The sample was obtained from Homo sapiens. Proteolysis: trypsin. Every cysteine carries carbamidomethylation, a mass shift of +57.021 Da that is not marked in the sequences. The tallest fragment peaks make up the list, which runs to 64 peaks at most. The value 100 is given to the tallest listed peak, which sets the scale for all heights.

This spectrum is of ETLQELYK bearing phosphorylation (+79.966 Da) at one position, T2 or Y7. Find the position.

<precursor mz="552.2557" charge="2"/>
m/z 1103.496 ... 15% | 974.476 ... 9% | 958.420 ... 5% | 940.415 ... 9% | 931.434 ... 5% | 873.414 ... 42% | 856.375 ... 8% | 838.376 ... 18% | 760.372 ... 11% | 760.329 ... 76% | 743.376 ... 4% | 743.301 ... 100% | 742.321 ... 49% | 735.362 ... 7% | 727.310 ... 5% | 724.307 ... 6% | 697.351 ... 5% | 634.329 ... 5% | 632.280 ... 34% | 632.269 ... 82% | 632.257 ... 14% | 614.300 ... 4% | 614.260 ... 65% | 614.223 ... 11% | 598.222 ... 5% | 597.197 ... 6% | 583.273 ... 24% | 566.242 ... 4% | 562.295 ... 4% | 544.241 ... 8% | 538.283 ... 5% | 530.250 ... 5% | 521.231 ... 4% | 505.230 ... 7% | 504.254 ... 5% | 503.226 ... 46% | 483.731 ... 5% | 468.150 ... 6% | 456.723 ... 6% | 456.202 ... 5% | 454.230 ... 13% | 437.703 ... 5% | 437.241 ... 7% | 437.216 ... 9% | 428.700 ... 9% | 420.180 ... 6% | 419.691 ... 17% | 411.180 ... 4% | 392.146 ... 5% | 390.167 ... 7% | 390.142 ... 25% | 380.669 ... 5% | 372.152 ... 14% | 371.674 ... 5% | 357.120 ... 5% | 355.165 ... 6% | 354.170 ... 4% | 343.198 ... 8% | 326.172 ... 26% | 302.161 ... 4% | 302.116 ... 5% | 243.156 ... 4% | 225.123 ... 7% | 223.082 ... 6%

The observation of y3 at 503.226, y4 at 632.269 and y5 at 760.329 is consistent with Y7 and inconsistent with T2. Y7 carries the modification: ETLQELY[Phospho]K.

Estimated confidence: firm
Ion assignments: y2 = 390.14; y3 = 503.23; y4 = 632.27; y5 = 760.33; y5++ = 380.67; y6 = 873.41; y6++ = 437.22; y7 = 974.48; y4-H2O = 614.26; y5-H2O = 742.32; y5-NH3 = 743.30; y5-NH3++ = 372.15; y6-NH3 = 856.38; y6-NH3++ = 428.70; b3-H2O = 326.17; b4-H2O = 454.23; b5-H2O = 583.27; b6-NH3 = 697.35; internal-TLQ = 343.20; internal-LY[Phospho] = 357.12; internal-QELY[Phospho] = 614.22